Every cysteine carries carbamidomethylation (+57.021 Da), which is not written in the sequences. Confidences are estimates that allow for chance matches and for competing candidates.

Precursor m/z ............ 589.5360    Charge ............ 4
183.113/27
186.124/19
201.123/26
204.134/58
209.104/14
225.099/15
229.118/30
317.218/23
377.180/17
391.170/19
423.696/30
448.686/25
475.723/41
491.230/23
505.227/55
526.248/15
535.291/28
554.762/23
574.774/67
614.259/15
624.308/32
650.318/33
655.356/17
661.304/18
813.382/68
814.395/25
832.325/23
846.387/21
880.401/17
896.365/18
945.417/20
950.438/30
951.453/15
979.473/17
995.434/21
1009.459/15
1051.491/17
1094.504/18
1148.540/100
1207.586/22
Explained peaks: {"204.134": "y2 +GK", "317.218": "y3 +I", "535.291": "y5 +SM", "650.318": "y6 +D", "813.382": "y7 +Y", "950.438": "y8 +H", "475.723": "y8++", "1051.491": "y9 +T", "526.248": "y9++", "1148.540": "y10 +P", "574.774": "y10++", "624.308": "y11++ +V", "229.118": "b2 +LD", "661.304": "b6", "846.387": "b8 +AN", "423.696": "b8++", "505.227": "b9++ +Y", "554.762": "b10++ +V", "1207.586": "b11 +V", "186.124": "y2-H2O", "201.123": "a2", "209.104": "internal-HA", "225.099": "internal-SH", "377.180": "internal-NYV", "614.259": "internal-PTHYD"}
Candidates, best first:
#1 LDSHAHANYVVPTHYDSMIGK	firm
Mods: none; Chemical formula: C104H155N29O32S; Theoretical neutral mass: 2354.1114 Da; Mass error: +1.5 ppm; Matched intensity: 73%; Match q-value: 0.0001; Stretches of unproven order: L1-D2, S3-H6, A7-N8, S17-M18, G20-K21

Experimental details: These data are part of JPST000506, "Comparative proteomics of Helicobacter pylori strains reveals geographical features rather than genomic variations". Sample conditions: organism: Helicobacter pylori. Enzyme used for proteolysis: trypsin.